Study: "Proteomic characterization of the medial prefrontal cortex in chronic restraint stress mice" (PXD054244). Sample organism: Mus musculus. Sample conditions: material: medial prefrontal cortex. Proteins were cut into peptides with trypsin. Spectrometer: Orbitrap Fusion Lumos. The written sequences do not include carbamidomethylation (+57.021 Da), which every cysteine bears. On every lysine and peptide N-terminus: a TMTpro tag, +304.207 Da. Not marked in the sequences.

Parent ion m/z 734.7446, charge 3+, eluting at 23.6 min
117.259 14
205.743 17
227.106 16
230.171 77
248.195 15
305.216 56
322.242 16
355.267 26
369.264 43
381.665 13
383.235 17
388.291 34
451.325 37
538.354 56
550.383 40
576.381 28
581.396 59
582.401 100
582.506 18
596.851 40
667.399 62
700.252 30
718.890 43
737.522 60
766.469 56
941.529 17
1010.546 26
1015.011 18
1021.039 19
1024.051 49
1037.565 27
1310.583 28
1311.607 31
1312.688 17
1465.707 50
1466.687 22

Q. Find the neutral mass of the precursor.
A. Applying (m/z − 1.00728) × 3 yields 2201.212 Da.

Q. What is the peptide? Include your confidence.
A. KPENDEDVESK - very high

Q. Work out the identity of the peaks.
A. 305.216 = whole tag | 369.264 = b1++ | 451.325 = y1 | 538.354 = y2 | 596.851 = b5++ | 667.399 = y3 | 700.252 = int PENDED | 718.890 = b7++ | 737.522 = b1 | 766.469 = y4 | 1010.546 = y6 | 1465.707 = y10

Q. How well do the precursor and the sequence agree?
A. With a calculated m/z of 734.7405, the error comes to +5.6 ppm.